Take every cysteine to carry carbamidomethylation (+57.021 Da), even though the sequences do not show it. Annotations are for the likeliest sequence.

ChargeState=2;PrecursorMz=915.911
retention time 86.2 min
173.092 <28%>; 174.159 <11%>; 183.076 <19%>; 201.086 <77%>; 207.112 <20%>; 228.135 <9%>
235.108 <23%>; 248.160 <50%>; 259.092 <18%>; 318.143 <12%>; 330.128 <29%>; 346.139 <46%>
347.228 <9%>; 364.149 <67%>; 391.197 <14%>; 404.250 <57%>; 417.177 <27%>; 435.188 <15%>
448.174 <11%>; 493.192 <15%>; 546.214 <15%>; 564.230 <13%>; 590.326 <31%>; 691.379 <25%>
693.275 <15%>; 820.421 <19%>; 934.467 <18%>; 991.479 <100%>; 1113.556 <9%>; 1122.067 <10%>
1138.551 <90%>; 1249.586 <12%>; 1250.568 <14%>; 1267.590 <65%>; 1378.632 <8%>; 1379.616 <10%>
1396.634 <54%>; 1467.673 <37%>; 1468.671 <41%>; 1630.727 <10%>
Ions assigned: 248.16 y2 +TK; 347.23 y3 +V; 404.25 y4 +G; 590.33 y5 +W; 691.38 y6 +T; 820.42 y7 +E; 934.47 y8 +N; 991.48 y9 +G; 1138.55 y10 +F; 1267.59 y11 +E; 1396.63 y12 +E; 1467.67 y13 +A; 1630.73 y14 +Y; 201.09 b2 +EA; 364.15 b3 +Y; 435.19 b4 +A; 564.23 b5 +E; 693.28 b6 +E; 1249.59 y11-H2O; 1250.57 y11-NH3; 1378.63 y12-H2O; 1379.62 y12-NH3; 183.08 b2-H2O; 346.14 b3-H2O; 417.18 b4-H2O; 546.21 b5-H2O; 173.09 a2; 207.11 AY-CO internal; 235.11 AY internal; 259.09 EE internal; 330.13 AEE internal; 493.19 YAEE internal; 1468.67 y13 13C
Peptide: EAYAEEFGNETWGVTK
Match probability: 99%
Mods: none
Monoisotopic mass: 1829.8108 Da
Intensity explained: 93%
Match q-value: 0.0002
Measured neutral mass: 1829.807 Da
Peptide ends: one end was not made by the enzyme
Order not fixed by the main ion series: E1-A2, T15-K16

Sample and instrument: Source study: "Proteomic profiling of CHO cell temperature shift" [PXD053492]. Source species: Cricetulus griseus. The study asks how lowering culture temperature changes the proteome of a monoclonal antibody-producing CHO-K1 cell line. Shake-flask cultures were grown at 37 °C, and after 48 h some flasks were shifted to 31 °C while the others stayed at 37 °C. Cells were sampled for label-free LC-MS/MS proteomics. Recorded for this sample: strain: CHO-K1 (monoclonal antibody producing); material: cells; medium: SFM-II; treatment: 37 °C (no shift). Proteolysis was carried out with trypsin. How were the spectra acquired? On Orbitrap Eclipse, using HCD.